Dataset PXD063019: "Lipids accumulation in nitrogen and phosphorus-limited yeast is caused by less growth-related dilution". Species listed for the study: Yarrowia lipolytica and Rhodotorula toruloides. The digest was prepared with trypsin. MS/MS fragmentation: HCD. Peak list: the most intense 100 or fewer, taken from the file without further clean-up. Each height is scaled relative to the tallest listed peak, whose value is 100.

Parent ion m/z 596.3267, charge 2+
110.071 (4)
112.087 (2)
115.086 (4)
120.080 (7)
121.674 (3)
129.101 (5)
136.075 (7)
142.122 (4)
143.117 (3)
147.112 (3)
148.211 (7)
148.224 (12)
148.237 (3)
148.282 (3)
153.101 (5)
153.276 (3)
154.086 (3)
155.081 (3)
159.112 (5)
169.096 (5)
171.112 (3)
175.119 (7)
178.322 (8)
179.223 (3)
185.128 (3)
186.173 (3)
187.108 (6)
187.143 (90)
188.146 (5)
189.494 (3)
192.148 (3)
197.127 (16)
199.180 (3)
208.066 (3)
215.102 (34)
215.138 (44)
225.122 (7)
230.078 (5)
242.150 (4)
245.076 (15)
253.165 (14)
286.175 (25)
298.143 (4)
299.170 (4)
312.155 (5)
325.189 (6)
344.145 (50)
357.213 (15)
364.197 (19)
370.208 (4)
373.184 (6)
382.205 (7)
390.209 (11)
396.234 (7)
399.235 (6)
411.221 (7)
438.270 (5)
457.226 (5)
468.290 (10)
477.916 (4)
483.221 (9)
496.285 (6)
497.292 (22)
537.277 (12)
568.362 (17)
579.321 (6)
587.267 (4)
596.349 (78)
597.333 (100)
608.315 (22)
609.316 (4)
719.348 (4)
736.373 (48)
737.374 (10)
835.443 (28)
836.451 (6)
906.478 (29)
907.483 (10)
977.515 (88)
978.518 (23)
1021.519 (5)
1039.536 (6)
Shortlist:
1. TIAAVQAFSQR (prob. 0.99)
Elemental formula: C52H86N16O16
Theoretical neutral mass: 1190.6408 Da
Explained intensity: 49%
Bond coverage: 8 of 10
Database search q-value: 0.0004
Source protein: Nucleoporin nup189 (FGENESH: predicted gene_14.92, A0A0K3CTW7)
Location: 898-908
Order taken from the database: T1-I2, S9-Q10
Identified fragments: 187.143 [a2], 977.515 [y9], 736.373 [y6], 215.138 [b2], 906.478 [y8], 835.443 [y7], 286.175 [b3], 978.518 [y9 isotope], 608.315 [y5], 197.127 [b2-H2O], 357.213 [b4], 537.277 [y4], 390.209 [y3], 907.483 [y8 isotope], 737.374 [y6 isotope], 120.080 [Imm-F], 175.119 [y1], 373.184 [y3-NH3], 836.451 [y7 isotope], 438.270 [b5-H2O], 188.146 [a2 isotope], 609.316 [y5 isotope], 370.208 [internal AAVQ], 719.348 [y6-NH3], 299.170 [internal AVQ], 242.150 [internal AAV], 143.117 [internal AV-CO], 171.112 [internal AV], 185.128 [internal IA], 112.087 [Imm-R-NH3]